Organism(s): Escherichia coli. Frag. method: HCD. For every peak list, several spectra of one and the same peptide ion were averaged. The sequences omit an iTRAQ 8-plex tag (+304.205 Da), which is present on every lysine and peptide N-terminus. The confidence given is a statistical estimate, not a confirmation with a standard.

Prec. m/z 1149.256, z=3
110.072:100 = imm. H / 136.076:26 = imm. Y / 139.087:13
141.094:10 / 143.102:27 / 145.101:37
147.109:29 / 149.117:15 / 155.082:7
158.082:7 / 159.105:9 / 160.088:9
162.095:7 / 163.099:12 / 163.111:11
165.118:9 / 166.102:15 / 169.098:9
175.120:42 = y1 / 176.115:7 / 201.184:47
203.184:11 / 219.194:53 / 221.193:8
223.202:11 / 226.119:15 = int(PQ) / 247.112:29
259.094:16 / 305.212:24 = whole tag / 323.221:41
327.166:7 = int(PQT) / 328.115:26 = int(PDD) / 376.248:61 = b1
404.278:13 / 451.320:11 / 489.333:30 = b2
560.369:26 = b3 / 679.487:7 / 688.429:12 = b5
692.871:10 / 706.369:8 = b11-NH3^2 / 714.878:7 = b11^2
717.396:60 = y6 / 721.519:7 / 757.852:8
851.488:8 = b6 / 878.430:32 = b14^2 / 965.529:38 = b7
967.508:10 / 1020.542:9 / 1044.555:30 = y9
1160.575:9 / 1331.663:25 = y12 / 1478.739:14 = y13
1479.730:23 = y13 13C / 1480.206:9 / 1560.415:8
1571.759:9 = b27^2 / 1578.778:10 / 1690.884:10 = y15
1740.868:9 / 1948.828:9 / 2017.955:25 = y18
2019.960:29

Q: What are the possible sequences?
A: ALAAGYNPQTHPDDIVFTADVIDQATLER
Certainty: 0.99

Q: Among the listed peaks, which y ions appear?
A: y1, y6, y9, y12, y13, y15 and y18.

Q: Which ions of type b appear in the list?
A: b1, b2, b3, b5, b6, b7, b11, b14 and b27.

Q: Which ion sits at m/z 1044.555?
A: The identity of the m/z 1044.555 peak is y9: the last 9 residues (VIDQATLER), charge 1+.

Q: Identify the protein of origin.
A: Diaminopimelate decarboxylase (lysA, P00861), residues 83 to 111.